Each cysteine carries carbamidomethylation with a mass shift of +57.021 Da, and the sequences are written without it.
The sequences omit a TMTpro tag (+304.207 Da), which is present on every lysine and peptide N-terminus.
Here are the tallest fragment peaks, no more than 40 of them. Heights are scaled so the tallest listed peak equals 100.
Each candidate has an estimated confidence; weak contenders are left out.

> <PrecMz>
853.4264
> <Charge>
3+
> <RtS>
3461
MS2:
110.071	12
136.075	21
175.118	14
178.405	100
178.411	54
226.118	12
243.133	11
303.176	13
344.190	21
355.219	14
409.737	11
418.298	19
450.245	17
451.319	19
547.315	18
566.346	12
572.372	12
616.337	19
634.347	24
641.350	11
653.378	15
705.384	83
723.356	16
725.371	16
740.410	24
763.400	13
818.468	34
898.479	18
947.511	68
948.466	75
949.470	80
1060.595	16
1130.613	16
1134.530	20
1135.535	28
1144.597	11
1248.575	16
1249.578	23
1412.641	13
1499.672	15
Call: NGASALEISYNGEPQSWFQR
Chance of being right: 99%
PTMs: only the fixed ones
Calculated monoisotopic mass: 2557.2522 Da
Matched intensity: 56%
Backbone bonds with an ion: 13 of 19
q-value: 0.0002
Peak identities:
- 136.08: immonium Y
- 175.12: y1
- 226.12: internal PQ
- 243.13: internal LE
- 303.18: y2
- 450.25: y3
- 547.32: b3
- 616.34: b4-18
- 634.35: b4
- 705.38: b5
- 723.36: y5
- 818.47: b6
- 947.51: b7
- 948.47: y7
- 949.47: y7 M+1
- 1060.60: b8
- 1134.53: y9
- 1248.58: y10
- 1249.58: y10 M+1

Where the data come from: The analysed material came from Homo sapiens. Cleaved with trypsin. Precursors were fragmented using HCD; instrument: Orbitrap Fusion Lumos.